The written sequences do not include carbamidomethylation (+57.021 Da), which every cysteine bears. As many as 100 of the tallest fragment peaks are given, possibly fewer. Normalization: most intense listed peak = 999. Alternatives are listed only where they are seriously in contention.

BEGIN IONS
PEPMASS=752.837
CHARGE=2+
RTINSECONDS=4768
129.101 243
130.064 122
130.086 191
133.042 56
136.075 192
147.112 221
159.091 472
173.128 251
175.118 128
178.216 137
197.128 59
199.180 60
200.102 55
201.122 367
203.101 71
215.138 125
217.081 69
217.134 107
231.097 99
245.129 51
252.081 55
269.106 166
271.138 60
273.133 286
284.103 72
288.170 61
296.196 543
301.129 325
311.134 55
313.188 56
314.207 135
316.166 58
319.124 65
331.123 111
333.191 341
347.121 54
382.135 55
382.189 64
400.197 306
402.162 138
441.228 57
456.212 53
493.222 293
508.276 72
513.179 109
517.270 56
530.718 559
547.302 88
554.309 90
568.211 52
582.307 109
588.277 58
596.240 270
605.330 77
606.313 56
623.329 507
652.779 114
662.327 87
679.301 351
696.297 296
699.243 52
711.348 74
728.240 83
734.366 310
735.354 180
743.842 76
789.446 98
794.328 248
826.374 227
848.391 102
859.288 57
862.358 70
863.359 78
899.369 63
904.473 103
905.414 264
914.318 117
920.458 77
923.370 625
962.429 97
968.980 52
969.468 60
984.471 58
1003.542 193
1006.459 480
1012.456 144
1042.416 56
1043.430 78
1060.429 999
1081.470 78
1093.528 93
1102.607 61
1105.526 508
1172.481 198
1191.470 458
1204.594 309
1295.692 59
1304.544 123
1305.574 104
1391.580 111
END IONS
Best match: ISIMHEDWCWK (0.99)
PTMs: only the fixed ones
Elemental formula: C68H97N17O18S2
Cleavages seen: 10 of 10
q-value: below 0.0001
What each peak is:
129.101 → y1-H2O
130.086 → y1-NH3
133.042 → immonium C(cam)
147.112 → y1
159.091 → immonium W
173.128 → a2
201.122 → b2
217.134 → internal IM-CO
245.129 → internal IM
269.106 → internal MH
296.196 → b3-H2O
314.207 → b3
316.166 → y2-NH3
333.191 → y2
382.135 → internal HED
382.189 → internal IMH
493.222 → y3
530.718 → y7++
554.309 → a5
568.211 → internal HEDW
582.307 → b5
596.240 → y8++
652.779 → y9++
679.301 → y4
696.297 → y10++
711.348 → b6
794.328 → y5
826.374 → b7
923.370 → y6
1012.456 → b8
1042.416 → y7-H2O
1060.429 → y7
1172.481 → b9
1191.470 → y8
1304.544 → y9
1391.580 → y10
Another precursor seems to contribute: SENAVVDGPFLVEK, 2+, precursor 752.39. Ions: b2 217.081, b3 331.123, b4 402.162, y7 789.446, y8 904.473, y9 1003.542, y10 1102.607

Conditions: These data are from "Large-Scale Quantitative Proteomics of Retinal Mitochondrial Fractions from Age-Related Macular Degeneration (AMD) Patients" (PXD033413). The sample comes from Homo sapiens. Conditions of this sample: material: retinal pigment epithelium, organelle-enriched fraction; clinical group: early AMD (Minnesota Grading System stage 2). Peptides were produced with trypsin as the protease. Instrument | Orbitrap Fusion Lumos.